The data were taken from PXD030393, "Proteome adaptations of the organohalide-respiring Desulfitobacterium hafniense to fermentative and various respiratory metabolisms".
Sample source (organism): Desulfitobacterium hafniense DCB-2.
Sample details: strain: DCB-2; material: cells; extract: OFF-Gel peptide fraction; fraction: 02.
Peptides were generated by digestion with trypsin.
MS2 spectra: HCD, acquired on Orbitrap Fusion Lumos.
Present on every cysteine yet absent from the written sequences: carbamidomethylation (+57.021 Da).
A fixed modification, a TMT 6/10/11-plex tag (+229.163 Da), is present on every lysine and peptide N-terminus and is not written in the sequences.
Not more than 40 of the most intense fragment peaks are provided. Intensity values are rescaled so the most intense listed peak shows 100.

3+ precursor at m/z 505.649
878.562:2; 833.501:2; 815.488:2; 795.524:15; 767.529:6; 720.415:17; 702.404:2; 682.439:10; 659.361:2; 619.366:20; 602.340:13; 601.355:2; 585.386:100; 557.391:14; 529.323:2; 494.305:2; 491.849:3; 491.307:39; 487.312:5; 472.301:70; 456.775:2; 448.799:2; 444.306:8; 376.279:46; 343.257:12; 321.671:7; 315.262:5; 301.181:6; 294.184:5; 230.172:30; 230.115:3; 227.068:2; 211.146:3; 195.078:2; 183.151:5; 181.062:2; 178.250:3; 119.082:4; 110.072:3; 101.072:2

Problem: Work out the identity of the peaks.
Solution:
- 376.279: y1+ +K
- 491.307: y2+ +D
- 619.366: y3+ +Q
- 720.415: y4+ +T
- 833.501: y5+ +L
- 343.257: b1+ +L
- 472.301: b2+ +E
- 585.386: b3+ +L
- 682.439: b4+ +P
- 795.524: b5+ +L
- 601.355: y3-H2O+
- 602.340: y3-NH3+
- 301.181: y3-H2O++
- 702.404: y4-H2O+
- 815.488: y5-H2O+
- 456.775: y6-H2O++
- 878.562: b6-H2O+
- 315.262: a1+
- 444.306: a2+
- 557.391: a3+
- 767.529: a5+
- 183.151: internal LP-CO
- 211.146: internal LP
- 230.115: internal TQ
- 101.072: imm Q
- 230.172: cleaved tag

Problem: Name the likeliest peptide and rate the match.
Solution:
1) LELPLTQDK, 99%

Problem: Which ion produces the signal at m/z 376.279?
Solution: The peak at m/z 376.279 comes from y1+, that is, the last residue (K), charge 1+.